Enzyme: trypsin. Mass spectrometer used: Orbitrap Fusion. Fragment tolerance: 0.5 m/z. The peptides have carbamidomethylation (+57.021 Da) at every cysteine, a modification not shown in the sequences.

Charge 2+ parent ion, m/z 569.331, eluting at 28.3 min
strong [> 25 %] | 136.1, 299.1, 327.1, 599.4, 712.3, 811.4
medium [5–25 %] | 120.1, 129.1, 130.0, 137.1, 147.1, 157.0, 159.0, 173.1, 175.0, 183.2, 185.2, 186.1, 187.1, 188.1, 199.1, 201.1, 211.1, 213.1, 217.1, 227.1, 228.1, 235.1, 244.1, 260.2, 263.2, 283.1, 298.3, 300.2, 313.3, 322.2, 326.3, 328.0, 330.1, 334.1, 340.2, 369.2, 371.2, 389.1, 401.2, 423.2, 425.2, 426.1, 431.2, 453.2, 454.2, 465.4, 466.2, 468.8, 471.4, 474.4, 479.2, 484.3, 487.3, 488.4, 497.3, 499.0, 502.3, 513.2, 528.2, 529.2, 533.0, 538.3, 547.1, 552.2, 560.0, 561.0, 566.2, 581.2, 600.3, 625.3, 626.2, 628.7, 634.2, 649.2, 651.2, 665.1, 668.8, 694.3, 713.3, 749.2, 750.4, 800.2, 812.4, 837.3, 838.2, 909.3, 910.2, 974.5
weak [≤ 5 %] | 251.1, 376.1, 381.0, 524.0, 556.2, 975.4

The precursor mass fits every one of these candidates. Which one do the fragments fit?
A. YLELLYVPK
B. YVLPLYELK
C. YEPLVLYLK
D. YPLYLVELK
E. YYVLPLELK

The answer is YYVLPLELK, option E. Matched b and y ions: 5 for A, 10 for B, 5 for C, 7 for D and 13 for E.

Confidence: 99%
Matched peaks: 299.1 [a2]; 599.4 [y5]; 811.4 [y7]; 327.1 [b2]; 712.3 [y6]; 147.1 [y1]; 371.2 [y3-H2O]; 426.1 [b3]; 129.1 [y1-H2O]; 812.4 [y7+i]; 600.3 [y5+i]; 260.2 [y2]; 974.5 [y8]; 713.3 [y6+i]; 502.3 [y4]; 389.1 [y3]; 484.3 [y4-H2O]; 975.4 [y8+i]